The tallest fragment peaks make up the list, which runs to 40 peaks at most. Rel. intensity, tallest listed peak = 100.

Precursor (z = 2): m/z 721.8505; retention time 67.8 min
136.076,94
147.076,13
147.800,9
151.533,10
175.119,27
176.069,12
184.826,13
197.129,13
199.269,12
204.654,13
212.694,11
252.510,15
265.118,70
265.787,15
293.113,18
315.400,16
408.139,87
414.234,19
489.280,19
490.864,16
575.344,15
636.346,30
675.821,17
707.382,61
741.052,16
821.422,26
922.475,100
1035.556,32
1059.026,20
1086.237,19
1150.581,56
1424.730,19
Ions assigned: 175.12 y1 +R; 489.28 y4 +NSI; 636.35 y5 +F; 707.38 y6 +A; 821.42 y7 +N; 922.48 y8 +T; 1035.56 y9 +I; 1150.58 y10 +D; 293.11 b2 +YE; 408.14 b3 +D; 265.12 a2; 136.08 Imm-Y
Call: YEDITNAFNSIR - 0.99
Elemental formula: C63H95N17O22; Explained intensity: 68%; Cleavages seen: 8 of 11; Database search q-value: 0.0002; Organism: Candidatus Thiodictyon; Measured neutral mass: 1441.686 Da; Order taken from the database: Y1-E2, N9-I11

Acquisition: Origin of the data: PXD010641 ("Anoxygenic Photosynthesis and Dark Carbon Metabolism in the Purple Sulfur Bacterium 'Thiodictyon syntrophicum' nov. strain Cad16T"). The sample was taken from Candidatus Thiodictyon syntrophicum str. Cad16. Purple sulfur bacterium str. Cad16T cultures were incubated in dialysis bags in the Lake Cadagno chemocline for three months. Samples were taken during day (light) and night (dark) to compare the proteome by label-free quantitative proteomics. Sample details: strain: Cad16T; genome: GCA_002813775.1; material: cells from in situ dialysis bag culture; medium: autotrophic Pfennig's medium II; setting: Lake Cadagno chemocline, in situ. Peptides were produced with trypsin as the protease. Acquisition details: instrument Q Exactive, fragmentation HCD.